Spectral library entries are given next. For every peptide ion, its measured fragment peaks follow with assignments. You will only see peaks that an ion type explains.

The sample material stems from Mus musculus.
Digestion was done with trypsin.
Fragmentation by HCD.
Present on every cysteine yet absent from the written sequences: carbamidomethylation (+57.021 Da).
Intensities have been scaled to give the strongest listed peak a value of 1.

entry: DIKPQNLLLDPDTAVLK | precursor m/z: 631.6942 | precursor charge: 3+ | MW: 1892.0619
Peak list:
147.113 (0.613) y1
201.123 (0.278) a2
229.118 (0.127) b2
260.196 (1.000) y2
372.220 (0.140) y7(2+)
531.346 (0.097) y5
696.367 (0.281) b6
743.428 (0.449) y7
809.448 (0.271) b7
858.457 (0.218) y8
922.544 (0.134) b8
971.538 (0.217) y9
//
Reliability: high